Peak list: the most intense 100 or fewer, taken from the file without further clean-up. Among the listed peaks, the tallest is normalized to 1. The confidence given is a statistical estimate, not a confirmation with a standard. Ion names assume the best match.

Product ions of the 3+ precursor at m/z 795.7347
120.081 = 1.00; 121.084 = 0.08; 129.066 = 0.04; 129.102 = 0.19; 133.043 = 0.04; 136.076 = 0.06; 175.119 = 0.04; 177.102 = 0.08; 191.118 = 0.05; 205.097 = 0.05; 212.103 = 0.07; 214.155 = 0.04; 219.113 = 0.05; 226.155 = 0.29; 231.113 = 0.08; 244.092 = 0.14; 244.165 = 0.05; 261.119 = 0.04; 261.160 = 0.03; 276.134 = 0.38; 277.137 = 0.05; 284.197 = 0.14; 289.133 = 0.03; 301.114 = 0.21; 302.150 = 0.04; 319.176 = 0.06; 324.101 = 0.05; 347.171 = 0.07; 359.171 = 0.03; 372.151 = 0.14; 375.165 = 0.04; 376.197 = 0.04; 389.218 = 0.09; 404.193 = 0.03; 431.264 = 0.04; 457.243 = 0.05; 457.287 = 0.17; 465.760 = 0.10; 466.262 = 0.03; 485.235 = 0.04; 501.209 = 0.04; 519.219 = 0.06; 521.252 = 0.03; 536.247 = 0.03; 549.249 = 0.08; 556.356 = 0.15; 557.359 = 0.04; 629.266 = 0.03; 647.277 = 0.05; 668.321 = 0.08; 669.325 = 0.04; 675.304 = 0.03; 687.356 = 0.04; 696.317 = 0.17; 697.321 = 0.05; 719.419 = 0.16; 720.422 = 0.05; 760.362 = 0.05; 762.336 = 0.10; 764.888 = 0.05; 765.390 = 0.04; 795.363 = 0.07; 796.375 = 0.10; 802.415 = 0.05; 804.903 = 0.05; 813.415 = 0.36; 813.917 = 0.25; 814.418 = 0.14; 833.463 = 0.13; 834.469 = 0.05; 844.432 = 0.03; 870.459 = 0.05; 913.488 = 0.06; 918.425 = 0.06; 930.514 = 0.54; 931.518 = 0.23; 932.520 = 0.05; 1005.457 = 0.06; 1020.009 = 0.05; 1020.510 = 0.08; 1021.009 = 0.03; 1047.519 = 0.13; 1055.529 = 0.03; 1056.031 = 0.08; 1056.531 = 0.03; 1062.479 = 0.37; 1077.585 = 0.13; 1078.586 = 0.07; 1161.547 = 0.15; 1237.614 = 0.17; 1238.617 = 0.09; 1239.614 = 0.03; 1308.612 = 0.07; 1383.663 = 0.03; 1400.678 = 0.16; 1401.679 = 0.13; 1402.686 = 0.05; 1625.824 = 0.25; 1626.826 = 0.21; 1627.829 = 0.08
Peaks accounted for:
  244.165 y2 +PK
  457.287 y4 +GR
  556.356 y5 +V
  719.419 y6 +Y
  833.463 y7 +N
  930.514 y8 +P
  465.760 y8++
  1077.585 y9 +F
  1237.614 y10 +C[Carbamidomethyl]
  1400.678 y11 +Y
  764.888 y12++ +K
  1625.824 y13 +P
  813.415 y13++
  1020.009 y17++
  1055.529 y18++ +A
  129.066 b2 +AG
  276.134 b3 +F
  347.171 b4 +A
  404.193 b5 +G
  519.219 b6 +D
  647.277 b7 +Q
  760.362 b8 +I
  1308.612 b12
  129.102 y1-H2O
  226.155 y2-H2O
  913.488 y8-NH3
  457.243 y8-NH3++
  804.903 y13-NH3++
  501.209 b6-H2O
  629.266 b7-H2O
  319.176 a4
  376.197 a5
  177.102 int GF-CO
  191.118 int FA-CO
  205.097 int GF
  212.103 int PN
  219.113 int FA
  244.092 int DQ
  301.114 int GDQ
  324.101 int YC[Carbamidomethyl]
  359.171 int FPN
  372.151 int AGDQ
  375.165 int PNY
  389.218 int PKY
  549.249 int PKYC[Carbamidomethyl]
  687.356 int PNYVGR
  696.317 int PKYC[Carbamidomethyl]F
  120.081 imm(F)
  133.043 imm(C(cam))
  136.076 imm(Y)
  121.084 imm(F) iso1
  277.137 b3 iso1
  466.262 y8++ iso1
  557.359 y5 iso1
  697.321 int PKYC[Carbamidomethyl]F iso1
  720.422 y6 iso1
  765.390 y12++ iso1
  813.917 y13++ iso1
  814.418 y13++ iso2
  834.469 y7 iso1
  931.518 y8 iso1
  932.520 y8 iso2
  1020.510 y17++ iso1
  1021.009 y17++ iso2
  1056.031 y18++ iso1
  1056.531 y18++ iso2
  1078.586 y9 iso1
  1238.617 y10 iso1
  1239.614 y10 iso2
  1401.679 y11 iso1
  1402.686 y11 iso2
  1626.826 y13 iso1
  1627.829 y13 iso2
Candidates:
#1 AGFAGDQIPKYC[Carbamidomethyl]FPNYVGRPK (secure, 99%)
Modified residues: carbamidomethylation on C12
Formula: C110H161N29O29S
Calculated mass: 2384.1736 Da
Precursor error: +3.6 ppm
Share of listed intensity explained: 81%
Observed mass: 2384.182 Da
Residues the ladder does not order: A1-G2, G18-R19, P20-K21

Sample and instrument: Sample species: Homo sapiens. The sample: clinical group: histologically normal; time: adult; material: gallbladder; extract: basic reversed-phase peptide fractionation; method: basic reversed-phase fractionation, LTQ Orbitrap Elite; fraction: 18. Proteolysis: trypsin. For these spectra the fragmentation method was HCD.